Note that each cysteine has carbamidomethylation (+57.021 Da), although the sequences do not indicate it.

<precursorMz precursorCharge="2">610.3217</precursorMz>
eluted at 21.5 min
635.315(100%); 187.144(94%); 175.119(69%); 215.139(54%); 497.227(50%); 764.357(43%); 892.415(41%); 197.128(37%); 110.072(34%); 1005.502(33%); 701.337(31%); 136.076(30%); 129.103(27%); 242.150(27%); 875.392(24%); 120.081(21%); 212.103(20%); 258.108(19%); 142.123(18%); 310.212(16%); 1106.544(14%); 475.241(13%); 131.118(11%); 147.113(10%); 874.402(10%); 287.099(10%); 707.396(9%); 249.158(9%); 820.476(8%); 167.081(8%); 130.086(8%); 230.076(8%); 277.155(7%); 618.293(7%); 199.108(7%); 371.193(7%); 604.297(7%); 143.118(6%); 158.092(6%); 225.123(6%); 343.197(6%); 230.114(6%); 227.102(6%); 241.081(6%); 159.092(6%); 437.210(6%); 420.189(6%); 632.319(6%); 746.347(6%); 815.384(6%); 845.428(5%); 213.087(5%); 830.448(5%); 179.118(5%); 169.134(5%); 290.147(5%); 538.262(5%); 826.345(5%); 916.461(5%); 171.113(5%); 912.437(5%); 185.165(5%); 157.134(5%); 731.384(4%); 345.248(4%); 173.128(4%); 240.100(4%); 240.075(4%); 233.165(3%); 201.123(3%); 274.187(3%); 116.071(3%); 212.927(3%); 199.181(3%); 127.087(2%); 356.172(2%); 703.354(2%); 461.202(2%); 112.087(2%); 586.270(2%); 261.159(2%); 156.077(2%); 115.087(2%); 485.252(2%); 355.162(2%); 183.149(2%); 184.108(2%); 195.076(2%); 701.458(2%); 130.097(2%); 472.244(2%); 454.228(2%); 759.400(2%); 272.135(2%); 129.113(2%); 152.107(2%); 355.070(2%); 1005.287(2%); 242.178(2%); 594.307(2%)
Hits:
1. ITIQEPTFDR - confident, 98%
Chemical formula: C54H86N14O18; Mass error: +3.6 ppm; Matched intensity: 59%; Bonds covered: 9 of 9; Precursor neutral mass: 1218.629 Da
Annotation: 112.087 [immonium R-17], 120.081 [immonium F], 129.113 [immonium R], 158.092 [y1-17], 171.113 [int PT-28], 175.119 [y1], 187.144 [a2], 197.128 [b2-18], 199.108 [int PT], 215.139 [b2], 227.102 [int EP], 230.114 [int QE-28], 240.100 [int QE-18], 242.150 [int IQ], 258.108 [int QE], 272.135 [y2-18], 290.147 [y2], 310.212 [b3-18], 343.197 [int TIQ], 355.162 [int QEP], 371.193 [int IQE], 420.189 [y3-17], 437.210 [y3], 461.202 [int PTFD], 538.262 [y4], 618.293 [y5-17], 635.315 [y5], 746.347 [y6-18], 764.357 [y6], 874.402 [y7-18], 875.392 [y7-17], 892.415 [y7], 1005.502 [y8], 1106.544 [y9]

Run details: Protease used: trypsin. Acquisition was done on Q Exactive.